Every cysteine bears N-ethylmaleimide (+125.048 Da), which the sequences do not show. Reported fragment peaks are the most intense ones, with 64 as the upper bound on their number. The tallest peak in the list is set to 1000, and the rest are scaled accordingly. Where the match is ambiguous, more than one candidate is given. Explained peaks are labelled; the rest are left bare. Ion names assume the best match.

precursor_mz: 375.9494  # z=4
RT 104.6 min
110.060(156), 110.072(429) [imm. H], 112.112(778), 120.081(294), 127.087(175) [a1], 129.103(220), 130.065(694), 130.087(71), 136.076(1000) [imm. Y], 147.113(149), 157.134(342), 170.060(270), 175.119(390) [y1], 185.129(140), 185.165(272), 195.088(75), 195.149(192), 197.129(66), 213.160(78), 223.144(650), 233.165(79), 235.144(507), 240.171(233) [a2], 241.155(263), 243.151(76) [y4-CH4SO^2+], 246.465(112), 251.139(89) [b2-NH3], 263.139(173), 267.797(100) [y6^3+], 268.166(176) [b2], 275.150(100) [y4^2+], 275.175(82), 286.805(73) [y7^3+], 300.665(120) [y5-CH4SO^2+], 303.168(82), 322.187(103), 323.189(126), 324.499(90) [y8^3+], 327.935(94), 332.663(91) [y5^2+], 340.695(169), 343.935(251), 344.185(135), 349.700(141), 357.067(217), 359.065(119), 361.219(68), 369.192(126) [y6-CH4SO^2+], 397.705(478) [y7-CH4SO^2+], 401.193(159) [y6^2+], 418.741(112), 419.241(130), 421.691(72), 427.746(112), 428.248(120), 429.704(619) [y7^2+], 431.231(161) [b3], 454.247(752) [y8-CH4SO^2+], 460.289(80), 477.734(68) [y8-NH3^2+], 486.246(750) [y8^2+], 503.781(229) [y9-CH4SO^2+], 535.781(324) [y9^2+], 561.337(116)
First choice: [Delta:H(2)C(2)]-QLYVLGHDAM[Oxidation]RR [probable, 90%]
Modifications: an acetaldehyde adduct on the N-terminus and oxidation on M10
Calculated monoisotopic mass: 1499.7667 Da
Precursor mass error: +1.2 ppm
Cleavages seen: 8 of 11
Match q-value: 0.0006
From protein: E1 ubiquitin-activating enzyme (Uba1, Q8T0L3)
Organism: Drosophila melanogaster
Precursor neutral mass: 1499.768 Da
Residues the ladder does not order: Q1-L2, A9-R11

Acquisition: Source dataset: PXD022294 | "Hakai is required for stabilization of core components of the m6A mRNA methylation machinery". The biological material was derived from Drosophila melanogaster. The sample: strain: S2R+; material: cells; genotype: control knockdown (lacZ dsRNA). Protease for the digest: trypsin. Recorded with HCD fragmentation (instrument: Q Exactive Plus).